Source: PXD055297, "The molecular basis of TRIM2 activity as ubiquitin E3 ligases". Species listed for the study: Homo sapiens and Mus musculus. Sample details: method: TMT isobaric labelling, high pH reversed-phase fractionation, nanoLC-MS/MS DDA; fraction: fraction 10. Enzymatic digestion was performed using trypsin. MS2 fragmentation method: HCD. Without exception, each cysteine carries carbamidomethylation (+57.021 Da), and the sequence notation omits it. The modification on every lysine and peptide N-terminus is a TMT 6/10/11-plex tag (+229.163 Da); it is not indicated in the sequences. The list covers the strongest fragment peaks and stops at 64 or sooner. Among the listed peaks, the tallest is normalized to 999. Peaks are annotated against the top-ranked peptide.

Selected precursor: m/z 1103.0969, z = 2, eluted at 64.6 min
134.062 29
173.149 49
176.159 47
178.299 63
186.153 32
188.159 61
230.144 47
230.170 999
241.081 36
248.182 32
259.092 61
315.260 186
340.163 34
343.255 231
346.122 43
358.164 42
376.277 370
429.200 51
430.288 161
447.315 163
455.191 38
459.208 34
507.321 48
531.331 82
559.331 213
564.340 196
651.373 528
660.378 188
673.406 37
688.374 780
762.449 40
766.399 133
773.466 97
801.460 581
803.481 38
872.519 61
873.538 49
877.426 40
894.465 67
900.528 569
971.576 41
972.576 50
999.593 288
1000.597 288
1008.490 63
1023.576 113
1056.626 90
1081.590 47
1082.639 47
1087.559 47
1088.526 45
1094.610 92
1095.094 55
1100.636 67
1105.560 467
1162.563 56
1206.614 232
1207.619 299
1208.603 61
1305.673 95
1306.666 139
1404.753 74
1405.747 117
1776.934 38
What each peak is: 230.170 = tag ion | 241.081 = internal EE-H2O | 259.092 = internal EE | 315.260 = a1 | 340.163 = internal PNQ | 343.255 = b1 | 376.277 = y1 | 430.288 = b2 | 455.191 = internal PNQD | 459.208 = internal SEEI | 507.321 = y2 | 531.331 = a3 | 559.331 = b3 | 564.340 = y3 | 651.373 = y4 | 660.378 = a4 | 688.374 = b4 | 766.399 = y5 | 773.466 = a5 | 801.460 = b5 | 877.426 = y6-NH3 | 894.465 = y6 | 900.528 = b6 | 999.593 = b7 | 1000.597 = b7 13C | 1008.490 = y7 | 1082.639 = b8-H2O | 1087.559 = y8-H2O | 1088.526 = y8-NH3 | 1100.636 = b8 | 1105.560 = y8 | 1206.614 = y9 | 1207.619 = y9 13C | 1305.673 = y10 | 1306.666 = y10 13C | 1404.753 = y11 | 1405.747 = y11 13C
Rank 1: LSEEIVVTPNQDSGMK
Match confidence: secure, 99%
Other possibilities: n/a
Elemental formula: C89[13C]8H163N21[15N]2O32S
Calculated mass: 2204.1764 Da
Precursor mass error: +1.3 ppm
Cleavages seen: 15 of 15
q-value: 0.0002
Protein: Zinc finger CCCH domain-containing protein 14 (Zc3h14, Q8BJ05)
Taxon: Mus musculus
Measured neutral mass: 2204.179 Da